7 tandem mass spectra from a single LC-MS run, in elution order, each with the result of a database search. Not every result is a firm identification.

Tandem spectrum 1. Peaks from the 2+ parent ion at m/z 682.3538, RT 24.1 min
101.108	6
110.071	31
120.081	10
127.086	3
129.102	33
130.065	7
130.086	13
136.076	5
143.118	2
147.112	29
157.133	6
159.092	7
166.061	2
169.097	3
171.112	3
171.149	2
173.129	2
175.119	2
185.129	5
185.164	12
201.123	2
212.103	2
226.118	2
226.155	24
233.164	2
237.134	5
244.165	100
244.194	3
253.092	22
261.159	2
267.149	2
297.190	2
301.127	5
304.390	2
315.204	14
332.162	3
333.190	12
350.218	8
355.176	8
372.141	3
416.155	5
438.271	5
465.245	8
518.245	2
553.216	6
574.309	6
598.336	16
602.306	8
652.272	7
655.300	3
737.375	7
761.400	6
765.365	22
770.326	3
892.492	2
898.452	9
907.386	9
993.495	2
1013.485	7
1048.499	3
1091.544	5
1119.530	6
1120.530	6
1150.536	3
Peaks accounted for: y1 (147.112); y2 (244.165); y3 (315.204); y5 (598.336); y6 (761.400); y7 (898.452); y8 (1013.485); y9 (1150.536); b3 (350.218); b4 (465.245); b5 (602.306); b6 (765.365); b8 (1048.499); b9 (1119.530); y1-18 (129.102); y1-17 (130.086); y2-18 (226.155); y3-18 (297.190); a2 (185.164); a5 (574.309); a6 (737.375); a9 (1091.544); internal AP (169.097); internal VH (237.134); internal HD (253.092); internal HY (301.127); internal PWA (355.176); internal DHY (416.155); internal HDHY (553.216); immonium K (101.108); immonium H (110.071); immonium Y (136.076); immonium W (159.092); b9 iso1 (1120.530)
Match: IVHDHYPWAPK selected as M+1
How sure: firm, 99%
Share of listed intensity explained: 80% | Protein match: Uncharacterized protein (PCOR1329_LOCUS80409, A0ABN9XW87)

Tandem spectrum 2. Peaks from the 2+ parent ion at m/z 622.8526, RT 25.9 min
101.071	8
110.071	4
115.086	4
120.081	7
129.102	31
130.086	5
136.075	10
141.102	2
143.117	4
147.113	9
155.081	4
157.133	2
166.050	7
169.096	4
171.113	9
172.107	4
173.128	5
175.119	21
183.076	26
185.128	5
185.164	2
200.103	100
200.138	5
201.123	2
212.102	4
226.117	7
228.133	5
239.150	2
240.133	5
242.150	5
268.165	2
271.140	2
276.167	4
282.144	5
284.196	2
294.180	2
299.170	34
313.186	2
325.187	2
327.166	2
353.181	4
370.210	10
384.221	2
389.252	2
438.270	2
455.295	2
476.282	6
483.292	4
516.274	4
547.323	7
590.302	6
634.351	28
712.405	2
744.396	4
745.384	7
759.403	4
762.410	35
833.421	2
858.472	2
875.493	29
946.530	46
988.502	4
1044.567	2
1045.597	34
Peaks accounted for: y1 (175.119); y2 (276.167); y3 (389.252); y4 (476.282); y5 (547.323); y6 (634.351); y7 (762.410); y8 (875.493); y9 (946.530); y10 (1045.597); b2 (200.103); b3 (299.170); b4 (370.210); b5 (483.292); y7-18 (744.396); y7-17 (745.384); y8-17 (858.472); b2-17 (183.076); b3-17 (282.144); b4-17 (353.181); a2 (172.107); a5 (455.295); internal VA-28 (143.117); internal AL-28 (157.133); internal VA (171.113); internal SL-28 (173.128); internal AL (185.128); internal QV-28 (200.138); internal SL (201.123); internal QV (228.133); internal LQ (242.150); internal VAL (284.196); internal ALQ (313.186); immonium Q (101.071)
Match: AQVALQSASLTR
How sure: firm, 99%
Precursor mass error: +1.8 ppm | Share of listed intensity explained: 76% | Protein match: Uncharacterized protein (PCOR1329_LOCUS60932, A0ABN9VT98)

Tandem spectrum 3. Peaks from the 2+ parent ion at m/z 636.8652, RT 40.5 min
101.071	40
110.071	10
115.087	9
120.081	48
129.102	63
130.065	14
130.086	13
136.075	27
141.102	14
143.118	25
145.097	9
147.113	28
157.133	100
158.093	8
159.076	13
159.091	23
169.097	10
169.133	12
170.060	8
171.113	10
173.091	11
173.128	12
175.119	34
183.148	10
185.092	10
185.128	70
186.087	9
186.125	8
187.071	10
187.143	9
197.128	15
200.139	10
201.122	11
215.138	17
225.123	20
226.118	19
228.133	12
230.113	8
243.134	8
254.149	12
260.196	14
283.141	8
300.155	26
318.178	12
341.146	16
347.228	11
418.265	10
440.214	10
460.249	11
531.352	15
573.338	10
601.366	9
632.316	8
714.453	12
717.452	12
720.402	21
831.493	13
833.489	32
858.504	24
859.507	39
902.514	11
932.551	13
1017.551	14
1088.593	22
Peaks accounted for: y1 (147.113); y2 (260.196); y3 (347.228); y4 (418.265); y5 (531.352); y7 (717.452); y8 (831.493); y10 (1017.551); y11 (1088.593); b2 (185.128); y1-18 (129.102); y1-17 (130.086); a2 (157.133); internal LAD (300.155)
Match: ALADANSVLASIK
How sure: fair, 75%

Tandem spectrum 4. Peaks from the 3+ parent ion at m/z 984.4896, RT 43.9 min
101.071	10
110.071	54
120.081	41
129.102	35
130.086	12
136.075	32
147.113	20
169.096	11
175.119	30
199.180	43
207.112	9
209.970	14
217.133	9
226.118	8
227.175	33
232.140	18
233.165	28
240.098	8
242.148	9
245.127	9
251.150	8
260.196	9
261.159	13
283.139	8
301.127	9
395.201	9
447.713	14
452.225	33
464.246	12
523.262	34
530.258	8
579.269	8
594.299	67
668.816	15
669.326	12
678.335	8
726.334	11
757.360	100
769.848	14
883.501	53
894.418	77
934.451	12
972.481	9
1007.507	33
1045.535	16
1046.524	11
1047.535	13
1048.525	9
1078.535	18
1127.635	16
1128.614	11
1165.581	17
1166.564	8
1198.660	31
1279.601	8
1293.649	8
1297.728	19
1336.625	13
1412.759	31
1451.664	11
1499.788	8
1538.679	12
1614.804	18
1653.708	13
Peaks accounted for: y1 (175.119); y2 (232.140); y3 (395.201); y4 (452.225); y5 (523.262); y6 (594.299); y7 (757.360); y8 (894.418); y8^2 (447.713); y9 (1007.507); y10 (1078.535); y11 (1165.581); y12 (1279.601); y13 (1336.625); y13^2 (668.816); y14 (1451.664); y14^2 (726.334); y15 (1538.679); y15^2 (769.848); y16 (1653.708); b2 (227.175); b8 (883.501); b10 (1127.635); b11 (1198.660); b12 (1297.728); b13 (1412.759); b14 (1499.788); b15 (1614.804); b19^2 (972.481); a2 (199.180); internal PF-28 (217.133); internal PF (245.127); internal LH (251.150); internal ANP (283.139); internal HY (301.127); internal PFAVD (530.258); immonium H (110.071); immonium F (120.081); immonium Y (136.075)
Match: LLLDSRANPFAVDSN[Deamidated]GNSALHYAAGYGR selected as M+1
How sure: good, 90%
Share of listed intensity explained: 76%

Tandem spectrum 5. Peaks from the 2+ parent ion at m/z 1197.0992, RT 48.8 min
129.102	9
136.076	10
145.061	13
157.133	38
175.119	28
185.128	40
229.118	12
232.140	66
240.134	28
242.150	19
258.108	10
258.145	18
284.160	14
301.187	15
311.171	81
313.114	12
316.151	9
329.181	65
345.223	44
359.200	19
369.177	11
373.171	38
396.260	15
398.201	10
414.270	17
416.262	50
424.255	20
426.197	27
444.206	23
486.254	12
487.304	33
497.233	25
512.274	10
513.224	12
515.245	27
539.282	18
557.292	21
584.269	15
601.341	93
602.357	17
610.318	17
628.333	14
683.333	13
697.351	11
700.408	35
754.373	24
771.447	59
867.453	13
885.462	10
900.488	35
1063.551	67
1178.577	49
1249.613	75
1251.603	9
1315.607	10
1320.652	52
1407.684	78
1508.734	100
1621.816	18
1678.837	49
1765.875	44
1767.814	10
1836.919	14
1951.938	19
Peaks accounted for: no assignments
Match: no reliable match

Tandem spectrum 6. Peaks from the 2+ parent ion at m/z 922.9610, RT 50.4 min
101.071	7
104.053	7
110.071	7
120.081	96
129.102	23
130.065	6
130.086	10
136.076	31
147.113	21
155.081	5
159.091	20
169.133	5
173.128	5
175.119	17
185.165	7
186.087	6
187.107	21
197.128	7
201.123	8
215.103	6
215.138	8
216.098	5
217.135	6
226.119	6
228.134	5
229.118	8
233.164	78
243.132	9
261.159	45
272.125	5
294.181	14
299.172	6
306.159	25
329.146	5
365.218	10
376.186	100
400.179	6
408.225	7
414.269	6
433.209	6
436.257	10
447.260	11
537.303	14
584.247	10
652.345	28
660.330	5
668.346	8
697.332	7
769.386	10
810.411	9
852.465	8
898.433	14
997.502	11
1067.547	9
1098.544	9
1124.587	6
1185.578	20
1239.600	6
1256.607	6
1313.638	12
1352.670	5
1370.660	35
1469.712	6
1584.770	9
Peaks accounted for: y1 (175.119); y2 (306.159); y4 (584.247); y5 (697.332); y6 (810.411); y10 (1239.600); b2 (261.159); a2 (233.164); immonium M (104.053); immonium F (120.081); immonium Y (136.076)
Match: IFSGSLDNTVLIYDMR selected as M+1
How sure: good, 90%
Share of listed intensity explained: 35% | Protein match: Uncharacterized protein (PCOR1329_LOCUS19373, A0ABN9RCQ3)

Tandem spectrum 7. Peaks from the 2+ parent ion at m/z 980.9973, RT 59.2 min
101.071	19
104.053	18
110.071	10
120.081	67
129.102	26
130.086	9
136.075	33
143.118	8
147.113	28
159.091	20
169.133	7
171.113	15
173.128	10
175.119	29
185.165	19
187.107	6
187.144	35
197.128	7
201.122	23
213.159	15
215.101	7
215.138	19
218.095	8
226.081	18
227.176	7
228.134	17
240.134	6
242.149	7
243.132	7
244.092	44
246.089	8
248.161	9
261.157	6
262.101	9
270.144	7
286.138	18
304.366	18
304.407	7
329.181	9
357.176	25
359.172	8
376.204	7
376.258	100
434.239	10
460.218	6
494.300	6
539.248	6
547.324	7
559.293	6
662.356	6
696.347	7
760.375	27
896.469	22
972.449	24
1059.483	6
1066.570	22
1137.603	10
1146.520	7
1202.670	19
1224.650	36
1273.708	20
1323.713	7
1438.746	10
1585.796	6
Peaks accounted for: y1 (147.113); y4 (494.300); y6 (696.347); y8 (896.469); y10 (1066.570); y11 (1137.603); y12 (1224.650); y13 (1323.713); y13^2 (662.356); y14 (1438.746); y15 (1585.796); b3 (262.101); y1-18 (129.102); y1-17 (130.086); b3-18 (244.092); b4-18 (357.176); internal AGI (242.149); internal SAGI (329.181); immonium F (120.081)
Match: SSSIFDVSAGISLSDTFVK selected as M+1
How sure: firm, 99%
Share of listed intensity explained: 34%

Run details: Sample: Prorocentrum donghaiense. Experimental condition: material: cells (field phytoplankton); setting: coastal sea, dinoflagellate bloom area; extract: tryptic peptides, high-pH reversed-phase fraction. Proteins were digested with trypsin. Instrument = Q Exactive HF; fragmentation = HCD.